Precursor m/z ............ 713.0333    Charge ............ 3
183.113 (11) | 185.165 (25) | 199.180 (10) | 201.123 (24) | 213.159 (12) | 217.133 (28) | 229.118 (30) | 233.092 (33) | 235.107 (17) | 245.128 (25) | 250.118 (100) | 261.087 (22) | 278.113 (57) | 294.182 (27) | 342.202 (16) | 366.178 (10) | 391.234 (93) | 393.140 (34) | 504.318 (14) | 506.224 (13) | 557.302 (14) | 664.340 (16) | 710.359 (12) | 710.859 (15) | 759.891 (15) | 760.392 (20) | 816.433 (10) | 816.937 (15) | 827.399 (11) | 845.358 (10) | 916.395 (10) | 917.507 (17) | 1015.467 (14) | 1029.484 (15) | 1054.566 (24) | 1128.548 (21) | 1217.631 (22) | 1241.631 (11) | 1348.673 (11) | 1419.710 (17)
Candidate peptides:
  NYDLIVAMYHDQGLLPFK: 99%
Mods: none
Formula: C100H149N23O27S
Monoisotopic mass: 2136.0714 Da
Explained intensity: 77%
Bonds covered: 12 of 17
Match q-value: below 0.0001
Source protein: Pyridoxal phosphate biosynthetic protein PdxA (pdxA, Q8KEU1)
Residues: 258-275
Protein's organism: Chlorobaculum tepidum
Order not fixed by the main ion series: N1-Y2, D11-L14, F17-K18
Fragment ions: 294.18 = y2; 391.23 = y3; 504.32 = y4; 917.51 = y8; 1054.57 = y9; 1217.63 = y10; 1348.67 = y11; 1419.71 = y12; 710.36 = y12^2; 759.89 = y13^2; 816.43 = y14^2; 278.11 = b2; 393.14 = b3; 506.22 = b4; 261.09 = b2-NH3; 250.12 = a2; 185.17 = int. IV-CO; 201.12 = int. DL-CO; 213.16 = int. IV; 217.13 = int. PF-CO; 229.12 = int. DL; 245.13 = int. PF; 342.20 = int. DLI; 710.86 = y12^2 13C; 760.39 = y13^2 13C; 816.94 = y14^2 13C

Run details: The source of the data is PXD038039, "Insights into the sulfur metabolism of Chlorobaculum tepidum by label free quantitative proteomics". Biological source: Chlorobaculum tepidum TLS. Sample conditions: material: whole cell lysate; time: 20 hours post incubation. Digestion protease: trypsin. The data were collected using HCD fragmentation.